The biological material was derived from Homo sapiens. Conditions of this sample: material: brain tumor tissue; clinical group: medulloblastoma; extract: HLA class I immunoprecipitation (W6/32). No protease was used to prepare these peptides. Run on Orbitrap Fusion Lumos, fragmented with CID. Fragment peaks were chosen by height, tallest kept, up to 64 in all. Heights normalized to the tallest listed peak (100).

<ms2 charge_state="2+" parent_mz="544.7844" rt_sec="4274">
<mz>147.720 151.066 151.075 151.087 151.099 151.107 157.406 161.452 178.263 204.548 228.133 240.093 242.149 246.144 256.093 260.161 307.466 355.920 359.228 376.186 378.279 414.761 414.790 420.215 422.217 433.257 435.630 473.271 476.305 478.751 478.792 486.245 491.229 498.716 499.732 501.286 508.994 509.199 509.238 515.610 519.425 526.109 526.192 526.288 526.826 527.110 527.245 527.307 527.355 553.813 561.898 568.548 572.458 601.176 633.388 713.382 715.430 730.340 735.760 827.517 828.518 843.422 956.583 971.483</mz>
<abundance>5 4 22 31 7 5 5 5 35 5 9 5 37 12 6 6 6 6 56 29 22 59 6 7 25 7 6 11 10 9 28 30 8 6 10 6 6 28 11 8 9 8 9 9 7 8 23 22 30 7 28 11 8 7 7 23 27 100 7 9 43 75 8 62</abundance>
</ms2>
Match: FIDPEQIQV
Probability: 98%
Alternatives: none
Formula: C50H77N11O16
Theoretical neutral mass: 1087.5550 Da
Error: -0.7 ppm
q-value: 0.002
From protein: Integrin alpha-10 (ITGA10, O75578)
Position in protein: 196-204
Species: Homo sapiens
Order not fixed by the main ion series: F1-D3, P4-Q6
Annotated peaks: 730.340 [b(6)]; 843.422 [b(7)]; 971.483 [b(8)]; 359.228 [y(3)]; 376.186 [b(3)]; 713.382 [y(6)]; 246.144 [y(2)]; 228.133 [y(2)-H2O]